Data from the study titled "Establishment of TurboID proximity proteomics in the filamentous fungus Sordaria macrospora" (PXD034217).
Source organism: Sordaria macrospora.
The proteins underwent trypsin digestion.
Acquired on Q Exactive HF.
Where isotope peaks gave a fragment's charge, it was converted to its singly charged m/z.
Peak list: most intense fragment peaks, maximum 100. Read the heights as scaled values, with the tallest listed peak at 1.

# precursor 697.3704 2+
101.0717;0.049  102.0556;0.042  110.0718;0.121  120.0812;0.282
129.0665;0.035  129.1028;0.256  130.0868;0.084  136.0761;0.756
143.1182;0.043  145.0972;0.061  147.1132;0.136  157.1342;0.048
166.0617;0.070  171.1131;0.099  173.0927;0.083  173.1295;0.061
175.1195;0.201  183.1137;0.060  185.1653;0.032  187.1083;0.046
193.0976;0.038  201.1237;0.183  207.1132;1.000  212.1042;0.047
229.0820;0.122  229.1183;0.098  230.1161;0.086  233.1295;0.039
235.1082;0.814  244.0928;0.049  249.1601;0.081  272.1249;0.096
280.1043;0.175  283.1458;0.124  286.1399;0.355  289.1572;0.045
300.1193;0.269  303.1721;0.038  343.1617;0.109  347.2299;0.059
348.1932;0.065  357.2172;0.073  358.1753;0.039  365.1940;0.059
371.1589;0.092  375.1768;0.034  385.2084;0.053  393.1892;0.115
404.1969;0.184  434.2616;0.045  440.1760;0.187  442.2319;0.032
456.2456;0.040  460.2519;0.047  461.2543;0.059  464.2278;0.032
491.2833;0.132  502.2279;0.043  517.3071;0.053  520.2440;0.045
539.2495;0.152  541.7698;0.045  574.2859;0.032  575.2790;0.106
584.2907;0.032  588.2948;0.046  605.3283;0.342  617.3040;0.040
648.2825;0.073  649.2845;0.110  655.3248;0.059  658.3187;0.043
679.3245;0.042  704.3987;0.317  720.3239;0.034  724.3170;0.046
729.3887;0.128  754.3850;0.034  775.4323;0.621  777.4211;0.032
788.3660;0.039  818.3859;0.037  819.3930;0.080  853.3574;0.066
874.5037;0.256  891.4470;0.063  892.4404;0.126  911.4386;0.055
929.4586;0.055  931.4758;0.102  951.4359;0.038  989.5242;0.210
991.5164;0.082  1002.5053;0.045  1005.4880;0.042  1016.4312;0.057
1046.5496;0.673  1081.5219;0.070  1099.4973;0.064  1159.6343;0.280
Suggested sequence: AYLGDVAVNGSSIK - 0.99
PTMs: none; Monoisotopic mass: 1392.7249 Da; Mass error: +1.0 ppm; Share of listed intensity explained: 58%; Bond coverage: 11 of 13; From protein: Pyruvate carboxylase (SMACR_05967, A0A8S8ZUM7); Residues: 466-479; Species: Sordaria macrospora; Neutral mass: 1392.726 Da
Fragment ions:
- y1, 147.1132
- y3, 347.2299
- y4, 434.2616
- y5, 491.2833
- y6, 605.3283
- y7, 704.3987
- y8, 775.4323
- y9, 874.5037
- y10, 989.5242
- y11, 1046.5496
- y12, 1159.6343
- b2, 235.1082
- b3, 348.1932
- b5, 520.2440
- y1-H2O, 129.1028
- y1-NH3, 130.0868
- y6-NH3, 588.2948
- b5-H2O, 502.2279
- a2, 207.1132
- int(LG-CO), 143.1182
- int(LG), 171.1131
- int(SI-CO), 173.1295
- int(SI-H2O), 183.1137
- int(SI), 201.1237
- int(GDV), 272.1249
- int(LGD), 286.1399
- int(GDVA), 343.1617
- int(VNGS), 358.1753
- int(LGDV), 385.2084
- imm Y, 136.0761